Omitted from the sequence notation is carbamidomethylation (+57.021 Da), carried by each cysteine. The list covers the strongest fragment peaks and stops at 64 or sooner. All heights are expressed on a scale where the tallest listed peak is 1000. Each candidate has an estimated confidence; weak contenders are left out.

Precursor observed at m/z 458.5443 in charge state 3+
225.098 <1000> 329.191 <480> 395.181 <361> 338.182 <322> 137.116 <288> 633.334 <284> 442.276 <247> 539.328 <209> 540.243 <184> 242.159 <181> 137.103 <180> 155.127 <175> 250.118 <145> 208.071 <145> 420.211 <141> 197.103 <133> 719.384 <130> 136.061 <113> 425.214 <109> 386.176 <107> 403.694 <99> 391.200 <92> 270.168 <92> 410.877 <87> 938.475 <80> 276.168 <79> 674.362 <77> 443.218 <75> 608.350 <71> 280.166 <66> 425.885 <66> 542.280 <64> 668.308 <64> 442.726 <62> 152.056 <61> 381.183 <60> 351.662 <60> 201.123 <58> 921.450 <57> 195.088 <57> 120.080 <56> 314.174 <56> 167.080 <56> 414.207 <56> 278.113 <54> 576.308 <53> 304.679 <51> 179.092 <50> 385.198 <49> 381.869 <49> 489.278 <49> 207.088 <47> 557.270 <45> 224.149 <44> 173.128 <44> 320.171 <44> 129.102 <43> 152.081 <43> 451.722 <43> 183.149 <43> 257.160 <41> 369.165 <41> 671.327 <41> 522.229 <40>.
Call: SHISDQS[+79.9663]PLSSK[+8.0142]
Confidence: 0.99
Modified residues: phosphorylation on S7 and a heavy SILAC label on K12; Calculated monoisotopic mass: 1372.6115 Da; Explained intensity: 53%; Source protein: Lamina-associated polypeptide 2, isoform alpha (TMPO, P42166); Species: Homo sapiens; Measured neutral mass: 1372.611 Da; Residues whose order the peaks leave open: S1-H2, Q6-S7
Ion assignments: 155.127 = y1, 242.159 = y2, 329.191 = y3, 442.276 = y4, 539.328 = y5, 270.168 = y5 2+, 225.098 = b2, 338.182 = b3, 425.214 = b4, 540.243 = b5, 137.116 = y1-H2O, 224.149 = y2-H2O, 608.350 = y6-H3PO4, 304.679 = y6-H3PO4 2+, 938.475 = y9-H3PO4, 207.088 = b2-H2O, 320.171 = b3-H2O, 522.229 = b5-H2O, 369.165 = b7-H3PO4 2+, 197.103 = a2, 425.885 = p-H3PO4 3+, 173.128 = int IS-CO, 201.123 = int IS

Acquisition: Species of origin: Homo sapiens. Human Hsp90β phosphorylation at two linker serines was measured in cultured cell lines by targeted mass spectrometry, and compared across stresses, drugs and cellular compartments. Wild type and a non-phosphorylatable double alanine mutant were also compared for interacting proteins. What were the spectra measured on? Orbitrap Fusion.